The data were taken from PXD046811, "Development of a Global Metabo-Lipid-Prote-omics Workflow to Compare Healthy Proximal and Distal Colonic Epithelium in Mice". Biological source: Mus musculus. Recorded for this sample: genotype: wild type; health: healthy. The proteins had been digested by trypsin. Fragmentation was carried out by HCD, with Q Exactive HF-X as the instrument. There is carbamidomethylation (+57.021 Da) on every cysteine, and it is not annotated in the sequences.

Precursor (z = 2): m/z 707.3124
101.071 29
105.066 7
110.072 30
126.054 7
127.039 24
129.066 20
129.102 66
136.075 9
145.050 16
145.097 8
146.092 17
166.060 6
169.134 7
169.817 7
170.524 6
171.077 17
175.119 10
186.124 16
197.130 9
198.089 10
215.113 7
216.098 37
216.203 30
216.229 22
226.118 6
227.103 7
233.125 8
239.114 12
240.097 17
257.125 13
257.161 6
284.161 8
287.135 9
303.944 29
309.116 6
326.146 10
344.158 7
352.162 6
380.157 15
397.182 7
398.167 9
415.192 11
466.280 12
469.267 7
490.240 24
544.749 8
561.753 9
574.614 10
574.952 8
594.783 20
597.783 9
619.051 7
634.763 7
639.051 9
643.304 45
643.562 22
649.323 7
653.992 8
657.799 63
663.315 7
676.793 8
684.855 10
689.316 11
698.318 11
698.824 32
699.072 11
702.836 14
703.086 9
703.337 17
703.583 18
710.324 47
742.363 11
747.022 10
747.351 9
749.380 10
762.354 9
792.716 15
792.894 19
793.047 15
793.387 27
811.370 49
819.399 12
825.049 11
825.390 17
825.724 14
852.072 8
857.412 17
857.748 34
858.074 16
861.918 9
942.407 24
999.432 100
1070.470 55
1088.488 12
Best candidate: GASQAGMTGYGM[Oxidation]PR[Methyl]
Estimated confidence: 55%
Other candidates: GASQAGMTGYGMP[Oxidation]R[Methyl], probability 15%; something unlisted, probability 30%
The site of the modification is ambiguous.
Observed mass: 1412.610 Da
Assignments under the best match:
101.071,a2
129.066,b2
136.075,Imm-Y
198.089,b3-H2O
216.098,b3
257.125,internal QAG
287.135,internal ASQ
326.146,b4-H2O
344.158,b4
397.182,b5-H2O
398.167,b5-NH3
415.192,b5
490.240,y4
634.763,y12-NH3 2+
698.318,prec-H2O 2+
710.324,y6
811.370,y7
942.407,y8
999.432,y9
1070.470,y10